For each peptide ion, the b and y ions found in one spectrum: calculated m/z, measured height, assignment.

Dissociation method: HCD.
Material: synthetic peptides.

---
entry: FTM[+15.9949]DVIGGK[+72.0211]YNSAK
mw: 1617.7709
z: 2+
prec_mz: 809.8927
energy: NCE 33
mz: [896.45,1009.53,511.19,419.22,1223.63,839.43,582.29,305.18,1108.60,147.11,249.12,610.25,782.40,396.16,218.15,1370.66]
int: [100,75,32,23,17,16,13,13,11,10,9,7,7,5,5,3]
ann: ["y_8","y_9","b_4","y_4","y_11","y_7","y_5","y_3","y_10","y_1","b_2","b_5","y_6","b_3","y_2","y_12"]

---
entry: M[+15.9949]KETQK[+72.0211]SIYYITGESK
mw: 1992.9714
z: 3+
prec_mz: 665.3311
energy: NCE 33
mz: [960.47,521.26,797.40,634.34,420.21,234.14,921.43,1073.55,417.70,1160.58,634.29,1034.52,461.22,147.11,834.40,276.14,1197.58,363.19,405.18,816.40,506.23,1360.65,517.76,599.29]
int: [100,83,80,69,41,37,25,19,19,18,17,16,15,13,12,11,8,6,6,4,4,3,2,2]
ann: ["y_8","y_5","y_7","y_6","y_4","y_2","b_7","y_9","b_6^2","y_10","b_5","b_8","b_7^2","y_1","b_6","b_2","b_9","y_3","b_3","b_13^2","b_4","b_10","b_8^2","b_9^2"]

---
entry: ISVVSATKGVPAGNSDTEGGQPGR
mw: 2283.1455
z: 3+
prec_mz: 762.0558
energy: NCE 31
mz: [671.80,175.12,329.19,571.29,1342.60,700.34,201.12,300.19,1174.51,801.38,916.41,1003.44,514.27,1117.49,1245.55,399.26,457.25,232.14,857.44,742.39,623.28,557.33,658.38,843.49,555.83,587.76,864.42]
int: [100,90,78,70,52,45,31,29,27,24,22,19,18,12,11,10,9,6,5,3,2,2,2,1,1,1,1]
ann: ["y_14^2","y_1","y_3","y_6","y_14","y_7","b_2","b_3","y_12","y_8","y_9","y_10","y_5","y_11","y_13","b_4","y_4","y_2","b_18^2","b_16^2","y_13^2","b_6","b_7","b_9","b_12^2","y_12^2","y_18^2"]

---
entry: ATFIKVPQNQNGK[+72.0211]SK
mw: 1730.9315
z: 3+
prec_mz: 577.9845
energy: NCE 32
mz: [147.11,1072.54,367.20,173.09,536.77,605.33,234.14,780.43,733.38,491.28,847.43,586.31,706.90,650.35,434.26,500.28,561.34,320.16,885.52,660.41,424.22,975.49,621.34,830.95,1171.61,1299.70]
int: [100,96,75,74,74,50,42,37,36,33,30,28,23,18,16,16,15,15,13,10,9,9,6,6,3,2]
ann: ["y_1","y_9","y_6^2","b_2","y_9^2","y_5","y_2","y_13^2","y_6","y_4","y_7","y_10^2","y_12^2","y_11^2","y_3","b_9^2","b_5","b_3","b_8","b_6","y_7^2","y_8","b_11^2","y_14^2","y_10","y_11"]

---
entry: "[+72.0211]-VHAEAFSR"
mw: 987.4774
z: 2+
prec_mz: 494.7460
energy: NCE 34
mz: [680.34,409.20,609.30,309.16,480.26,175.12,817.40,380.19,509.24,262.15,580.27]
int: [100,51,44,39,23,20,15,8,5,4,3]
ann: ["y_6","y_7^2","y_5","b_2","y_4","y_1","y_7","b_3","b_4","y_2","b_5"]